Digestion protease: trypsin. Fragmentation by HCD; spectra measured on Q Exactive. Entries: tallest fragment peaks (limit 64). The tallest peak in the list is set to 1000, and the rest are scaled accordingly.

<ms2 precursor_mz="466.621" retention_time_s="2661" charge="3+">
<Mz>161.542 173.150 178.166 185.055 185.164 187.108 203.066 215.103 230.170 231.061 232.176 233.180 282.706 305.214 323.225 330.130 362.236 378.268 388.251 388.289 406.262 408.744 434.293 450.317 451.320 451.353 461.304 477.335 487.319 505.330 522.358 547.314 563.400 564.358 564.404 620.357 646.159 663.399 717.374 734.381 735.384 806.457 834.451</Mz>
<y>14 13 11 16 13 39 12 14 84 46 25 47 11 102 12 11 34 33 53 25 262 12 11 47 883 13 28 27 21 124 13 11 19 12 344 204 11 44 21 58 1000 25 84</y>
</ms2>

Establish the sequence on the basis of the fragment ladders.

At charge 3+, a precursor m/z of 466.621 gives a neutral mass of 1396.841 Da.

b-ion ladder, read starting at the N-terminus, from a single proton (1.007):
b1 406.262: +405.255 = T with the terminal +304.21
b2 505.330: +99.068 = V
b3 620.357: +115.027 = D
b4 735.384: +115.027 = D
b5 834.451: +99.067 = V
Last b ion to MH+ minus water: 545.39 = perhaps K(+304.21) + L/I (order unknown)

The steps fix (tmtpro)-TVDDV[gap 545.39], where a mass stands for residues that they leave open.

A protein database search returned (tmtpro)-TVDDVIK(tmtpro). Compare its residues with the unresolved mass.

545.39: IK(tmtpro), 545.386 by calculation
The peptide's calculated mass is 1396.842 Da.

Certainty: confident, 98%
Peak assignments: int(VD-CO) (187.11) | int(DD-CO) (203.07) | int(VD) (215.10) | int(DD) (231.06) | y2 2+ (282.71) | whole tag (305.21) | int(VDD) (330.13) | a1 (378.27) | b1 (406.26) | y1-NH3 (434.29) | y1 (451.32) | a2 (477.34) | b2-H2O (487.32) | b2 (505.33) | y2 (564.40) | b3 (620.36) | b4-H2O (717.37) | b4 (735.38) | a5 (806.46) | b5 (834.45)